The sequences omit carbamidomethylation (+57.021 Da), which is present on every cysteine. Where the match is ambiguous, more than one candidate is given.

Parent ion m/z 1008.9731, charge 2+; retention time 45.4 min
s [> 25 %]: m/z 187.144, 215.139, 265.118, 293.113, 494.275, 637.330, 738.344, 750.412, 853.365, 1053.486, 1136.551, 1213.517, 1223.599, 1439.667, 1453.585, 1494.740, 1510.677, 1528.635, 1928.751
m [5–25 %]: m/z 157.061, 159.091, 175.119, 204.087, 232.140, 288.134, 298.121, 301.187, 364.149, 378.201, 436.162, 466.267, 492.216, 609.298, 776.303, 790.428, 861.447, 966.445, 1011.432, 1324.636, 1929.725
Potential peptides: {"TIYEADTSEEQIGNTFAK": "99%"}
Modifications: none | Chemical formula: C87H133N21O34 | Calculated monoisotopic mass: 2015.9324 Da | Precursor mass error: -0.4 ppm | Residues the ladder does not order: T1-I2, E9-Q11, G13-N14, T15-K18
Ions assigned: [(187.14, "a2"), (215.14, "b2"), (364.15, "internal-YEA"), (378.20, "b3"), (466.27, "y4"), (637.33, "y6"), (750.41, "y7"), (861.45, "y8-NH3"), (1136.55, "y10"), (1223.60, "y11"), (1324.64, "y12"), (1439.67, "y13"), (1510.68, "y14")]

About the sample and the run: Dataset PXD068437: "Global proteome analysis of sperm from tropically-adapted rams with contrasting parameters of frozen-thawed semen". The sample was prepared from Ovis aries. Label-free shotgun proteomics of sperm from tropically adapted hair rams classified as high or low semen freezability based on the loss of post-thaw motility. Each ram contributed two pooled sperm samples, from odd- and even-numbered collection days, each run in technical duplicate. The aim was to find proteins linked to sperm cryotolerance. Experimental condition: strain: hair sheep. The sample was digested using trypsin. Acquired on Q Exactive Plus.